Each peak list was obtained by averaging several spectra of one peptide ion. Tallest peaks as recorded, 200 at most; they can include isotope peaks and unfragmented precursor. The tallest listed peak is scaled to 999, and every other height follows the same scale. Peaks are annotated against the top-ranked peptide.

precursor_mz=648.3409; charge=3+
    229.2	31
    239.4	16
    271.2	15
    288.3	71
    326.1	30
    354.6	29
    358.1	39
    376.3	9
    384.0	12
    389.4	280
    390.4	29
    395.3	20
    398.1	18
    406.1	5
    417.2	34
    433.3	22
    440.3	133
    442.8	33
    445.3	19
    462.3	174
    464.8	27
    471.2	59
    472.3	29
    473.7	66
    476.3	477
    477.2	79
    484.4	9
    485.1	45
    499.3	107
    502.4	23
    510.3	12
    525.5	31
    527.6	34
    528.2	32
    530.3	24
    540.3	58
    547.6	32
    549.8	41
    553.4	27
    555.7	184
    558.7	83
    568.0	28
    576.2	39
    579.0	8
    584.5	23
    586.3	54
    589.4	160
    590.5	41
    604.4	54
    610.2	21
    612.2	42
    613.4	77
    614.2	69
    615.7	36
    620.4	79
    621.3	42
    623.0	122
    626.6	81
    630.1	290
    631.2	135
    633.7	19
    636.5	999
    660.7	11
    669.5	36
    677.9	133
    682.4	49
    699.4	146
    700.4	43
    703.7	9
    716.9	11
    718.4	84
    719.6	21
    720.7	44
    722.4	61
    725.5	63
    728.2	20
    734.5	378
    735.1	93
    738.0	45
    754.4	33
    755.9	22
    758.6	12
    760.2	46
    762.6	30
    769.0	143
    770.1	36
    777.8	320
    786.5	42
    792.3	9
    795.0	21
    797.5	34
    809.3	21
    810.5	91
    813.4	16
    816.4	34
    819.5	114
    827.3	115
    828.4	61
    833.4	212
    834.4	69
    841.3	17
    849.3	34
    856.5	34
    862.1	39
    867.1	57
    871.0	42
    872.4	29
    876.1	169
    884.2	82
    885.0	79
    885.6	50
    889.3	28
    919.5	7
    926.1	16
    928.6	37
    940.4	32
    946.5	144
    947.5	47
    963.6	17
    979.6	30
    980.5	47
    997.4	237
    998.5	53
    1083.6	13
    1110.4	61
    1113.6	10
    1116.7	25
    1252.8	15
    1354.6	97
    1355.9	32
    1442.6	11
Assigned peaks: 476.3 (y4), 734.5 (b13^2), 777.8 (b14^2), 389.4 (y3), 997.4 (b9), 833.4 (y7), 555.7 (b10^2), 876.1 (b16-H2O^2), 589.4 (y5), 699.4 (b6), 946.5 (y8), 769.0 (b14-H2O^2), 677.9 (b12^2), 623.0 (y11^2), 827.3 (b7), 819.5 (b15-H2O^2), 499.3 (b9^2), 1354.6 (b12), 718.4 (y6), 558.7 (y10^2), 884.2 (b8), 477.2 (y4 13C), 288.3 (y2), 834.4 (y7 13C), 473.7 (y8^2), 586.3 (b5), 998.5 (b9 13C), 947.5 (y8 13C), 590.5 (y5 13C), 229.2 (b2), 326.1 (b3-H2O), 390.4 (y3 13C), 1116.7 (y10), 530.3 (y9^2), 719.6 (y6 13C)
Peptide: IDDQNLQGILDELSTLR
ID confidence: confident, 99%
Other contenders: none
Modified residues: none; Formula: C82H139N23O31; Calculated mass: 1942.0007 Da; Explained intensity: 48%; Protein: DNA-directed RNA polymerase II subunit rpb4 (rpb4, O74825); Position in protein: 115-131; Species: Schizosaccharomyces pombe

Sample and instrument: The sample material stems from Schizosaccharomyces pombe. Peptide fragmentation: CID. Low-resolution MS/MS; allow 0.5 m/z on fragment masses.